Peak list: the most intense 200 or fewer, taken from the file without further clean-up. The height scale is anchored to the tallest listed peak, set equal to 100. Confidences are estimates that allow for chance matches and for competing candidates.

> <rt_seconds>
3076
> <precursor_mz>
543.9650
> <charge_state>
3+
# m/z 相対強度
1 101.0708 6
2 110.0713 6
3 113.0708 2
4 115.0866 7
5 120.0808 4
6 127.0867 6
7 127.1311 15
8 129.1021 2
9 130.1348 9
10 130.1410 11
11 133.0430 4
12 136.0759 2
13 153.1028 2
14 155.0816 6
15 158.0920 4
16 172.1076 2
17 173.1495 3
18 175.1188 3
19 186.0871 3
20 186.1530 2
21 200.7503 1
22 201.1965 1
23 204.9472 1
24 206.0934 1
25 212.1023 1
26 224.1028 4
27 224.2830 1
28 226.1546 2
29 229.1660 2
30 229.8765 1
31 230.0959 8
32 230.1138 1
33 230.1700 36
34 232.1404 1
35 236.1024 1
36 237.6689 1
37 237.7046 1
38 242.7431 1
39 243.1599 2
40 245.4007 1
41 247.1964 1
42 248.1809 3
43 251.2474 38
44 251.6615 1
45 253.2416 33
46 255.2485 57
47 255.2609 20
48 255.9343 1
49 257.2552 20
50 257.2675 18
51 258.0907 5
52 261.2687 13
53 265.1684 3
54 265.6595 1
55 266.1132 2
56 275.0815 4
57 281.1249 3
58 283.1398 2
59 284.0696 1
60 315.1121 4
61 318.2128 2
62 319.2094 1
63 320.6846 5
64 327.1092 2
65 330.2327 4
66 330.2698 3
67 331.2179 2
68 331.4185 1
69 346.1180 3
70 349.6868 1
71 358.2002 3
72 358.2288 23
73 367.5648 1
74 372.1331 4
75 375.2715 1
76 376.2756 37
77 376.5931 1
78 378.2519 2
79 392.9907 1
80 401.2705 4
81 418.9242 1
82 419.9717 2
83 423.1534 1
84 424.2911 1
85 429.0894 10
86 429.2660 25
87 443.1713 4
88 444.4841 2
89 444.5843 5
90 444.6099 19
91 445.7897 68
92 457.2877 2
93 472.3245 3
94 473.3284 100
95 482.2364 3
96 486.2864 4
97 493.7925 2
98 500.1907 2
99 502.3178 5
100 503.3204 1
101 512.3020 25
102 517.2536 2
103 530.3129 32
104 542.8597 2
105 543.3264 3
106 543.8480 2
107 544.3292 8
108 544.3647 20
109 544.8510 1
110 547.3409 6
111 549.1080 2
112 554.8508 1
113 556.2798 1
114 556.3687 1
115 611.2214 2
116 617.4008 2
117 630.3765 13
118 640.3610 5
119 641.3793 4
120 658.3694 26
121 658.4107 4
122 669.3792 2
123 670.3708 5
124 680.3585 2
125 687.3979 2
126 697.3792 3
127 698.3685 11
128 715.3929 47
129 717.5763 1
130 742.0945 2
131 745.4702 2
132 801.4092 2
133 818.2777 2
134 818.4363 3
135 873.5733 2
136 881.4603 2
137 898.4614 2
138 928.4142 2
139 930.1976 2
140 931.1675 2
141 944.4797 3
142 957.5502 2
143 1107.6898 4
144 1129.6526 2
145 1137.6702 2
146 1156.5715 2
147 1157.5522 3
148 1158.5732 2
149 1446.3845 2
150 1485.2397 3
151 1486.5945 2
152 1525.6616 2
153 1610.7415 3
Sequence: [+229.1629]-QATQGPC[+57.0215]NAPK[+229.1629]
Posterior probability: 99%
Mods: a TMT 6/10/11-plex tag on the N-terminus, carbamidomethylation on C7 and a TMT 6/10/11-plex tag on K11; Formula: C63[13C]8H118N18[15N]2O21S; Mass error: +1.3 ppm; Share of listed intensity explained: 46%; From protein: Enoyl-CoA delta isomerase 2 (A0A3Q2DEZ3); Residues: 73-83; Protein's organism: Cyprinodon variegatus
Ion assignments:
m/z 473.3284: y_2
m/z 715.3929: b_5
m/z 376.2756: y_1
m/z 230.1700: intact tag
m/z 530.3129: b_3
m/z 658.3694: b_4
m/z 429.2660: b_2
m/z 512.3020: b_3-18
m/z 358.2288: b_1
m/z 127.1311: reporter ion
m/z 630.3765: a_4
m/z 698.3685: b_5-17
m/z 130.1410: reporter ion
m/z 130.1348: reporter ion
m/z 101.0708: imm Q
m/z 502.3178: a_3
m/z 640.3610: b_4-18
m/z 641.3793: y_4-17
m/z 372.1331: int(PC[+57.0215]N)
m/z 330.2327: a_1
m/z 443.1713: int(QGPC[+57.0215])
m/z 401.2705: a_2
m/z 133.0430: imm C(cam)
m/z 315.1121: int(GPC[+57.0215])
m/z 658.4107: y_4
m/z 697.3792: b_5-18
m/z 346.1180: int(C[+57.0215]NA)
m/z 818.4363: y_5
m/z 1157.5522: b_9
m/z 801.4092: y_5-17
m/z 687.3979: a_5
m/z 283.1398: int(QGP)
m/z 898.4614: y_6-17
m/z 503.3204: a_3+i

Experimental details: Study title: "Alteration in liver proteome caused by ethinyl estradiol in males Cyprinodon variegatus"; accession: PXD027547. Sample from Cyprinodon variegatus. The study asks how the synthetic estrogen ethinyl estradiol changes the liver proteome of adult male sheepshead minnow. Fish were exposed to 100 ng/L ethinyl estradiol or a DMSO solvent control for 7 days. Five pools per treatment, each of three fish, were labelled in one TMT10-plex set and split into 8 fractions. Conditions of this sample: run type: fraction series; material: liver; sex: male; TMT mix: 5 ethinyl estradiol 100 ng/L pools and 5 solvent control (DMSO) pools; time: 7 days exposure. Peptides were generated by digestion with trypsin. Acquired on LTQ Orbitrap Elite.